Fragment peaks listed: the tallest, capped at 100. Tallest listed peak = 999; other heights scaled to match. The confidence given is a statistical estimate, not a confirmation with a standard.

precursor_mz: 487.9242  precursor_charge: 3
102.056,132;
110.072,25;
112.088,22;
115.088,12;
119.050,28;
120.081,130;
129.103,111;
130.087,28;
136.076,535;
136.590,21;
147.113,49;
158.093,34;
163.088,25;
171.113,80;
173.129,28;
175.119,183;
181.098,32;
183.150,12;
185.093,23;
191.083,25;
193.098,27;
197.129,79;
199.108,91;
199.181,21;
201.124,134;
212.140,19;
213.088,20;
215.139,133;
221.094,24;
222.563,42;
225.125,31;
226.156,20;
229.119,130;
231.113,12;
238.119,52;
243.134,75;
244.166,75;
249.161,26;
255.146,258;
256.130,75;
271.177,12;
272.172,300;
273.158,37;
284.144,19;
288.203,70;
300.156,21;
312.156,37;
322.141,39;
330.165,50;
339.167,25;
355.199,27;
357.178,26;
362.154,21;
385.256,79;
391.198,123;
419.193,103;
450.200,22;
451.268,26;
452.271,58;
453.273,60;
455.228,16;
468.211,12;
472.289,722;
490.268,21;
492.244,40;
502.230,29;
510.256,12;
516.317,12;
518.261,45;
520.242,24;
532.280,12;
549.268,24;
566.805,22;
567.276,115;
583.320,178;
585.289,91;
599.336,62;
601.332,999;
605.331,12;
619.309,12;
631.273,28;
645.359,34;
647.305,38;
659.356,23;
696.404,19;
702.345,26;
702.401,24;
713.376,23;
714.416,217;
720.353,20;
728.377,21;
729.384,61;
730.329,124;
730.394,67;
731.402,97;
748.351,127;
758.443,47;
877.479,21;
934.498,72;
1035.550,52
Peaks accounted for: y(1)+ 175.119, y(2)+ 272.172, y(2)++ 136.590, y(3)+ 385.256, y(4)+ 472.289, y(5)+ 601.332, y(6)+ 714.416, y(7)+ 877.479, y(8)+ 934.498, y(9)+ 1035.550, y(10)++ 566.805, b(2)+ 229.119, b(3)+ 330.165, b(6)+ 585.289, b(7)+ 748.351, y(1)-NH3+ 158.093, y(2)-NH3+ 255.146, y(5)-H2O+ 583.320, y(6)-H2O+ 696.404, b(3)-H2O+ 312.156, b(5)-H2O+ 510.256, b(6)-H2O+ 567.276, a(2)+ 201.124, a(7)+ 720.353, internal-TP-CO 171.113, internal-TP-H2O 181.098, internal-GY-CO 193.098, internal-TP 199.108, internal-IE-CO 215.139, internal-GY 221.094, internal-IE-H2O 225.125, internal-PTG-H2O 238.119, internal-IE 243.134, internal-PTG 256.130, internal-TPT 300.156, internal-TGY 322.141, internal-TPTG 357.178, internal-PTGY 419.193, internal-PTGYI 532.280, imm E 102.056, imm R-NH3 112.088, imm Y 136.076
Proposed peptide: VETPTGYIESLPR
Match confidence: 0.99
Calculated mass: 1460.7511 Da
Matched intensity: 71%
Bonds covered: 11 of 12
From protein: Nucleosome assembly protein 1-like 1 (NAP1L1, P55209)
Observed mass: 1460.751 Da

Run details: Sample organism: Homo sapiens. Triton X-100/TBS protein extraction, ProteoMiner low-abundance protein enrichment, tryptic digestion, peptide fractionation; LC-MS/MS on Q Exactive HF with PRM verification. Conditions of this sample: material: bladder tissue; method: LC-MS/MS, Q Exactive HF. Fragmentation = HCD.